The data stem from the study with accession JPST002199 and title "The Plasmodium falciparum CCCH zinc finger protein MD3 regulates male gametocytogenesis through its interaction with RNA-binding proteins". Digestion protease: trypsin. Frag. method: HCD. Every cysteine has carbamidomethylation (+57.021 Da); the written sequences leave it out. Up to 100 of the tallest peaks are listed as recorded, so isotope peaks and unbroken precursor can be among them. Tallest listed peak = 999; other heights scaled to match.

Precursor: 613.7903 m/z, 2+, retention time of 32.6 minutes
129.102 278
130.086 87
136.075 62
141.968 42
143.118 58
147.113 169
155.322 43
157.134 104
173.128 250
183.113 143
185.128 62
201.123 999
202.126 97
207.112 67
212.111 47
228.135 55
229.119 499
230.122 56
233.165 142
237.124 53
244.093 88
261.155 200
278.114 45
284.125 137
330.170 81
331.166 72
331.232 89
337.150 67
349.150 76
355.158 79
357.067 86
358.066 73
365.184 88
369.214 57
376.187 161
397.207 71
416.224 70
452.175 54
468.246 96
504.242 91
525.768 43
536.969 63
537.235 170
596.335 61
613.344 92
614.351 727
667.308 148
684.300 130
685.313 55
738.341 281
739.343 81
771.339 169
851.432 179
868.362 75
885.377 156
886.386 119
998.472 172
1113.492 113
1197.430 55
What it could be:
- LDLNSFGDSMK, 99%
Modified residues: none; Formula: C52H83N13O19S; Error: +0.9 ppm; Share of listed intensity explained: 44%; Cleavages seen: 8 of 10; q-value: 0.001; Residues the ladder does not order: G7-D8, S9-M10
Labelled peaks:
y1 147.113
y3 365.184
y5 537.235
y6 684.300
y7 771.339
y8 885.377
y9 998.472
y10 1113.492
b2 229.119
y1-18 129.102
y1-17 130.086
y8-17 868.362
a2 201.123
LN internal 228.135
NSF internal 349.150
a2 iso1 202.126
b2 iso1 230.122
y8 iso1 886.386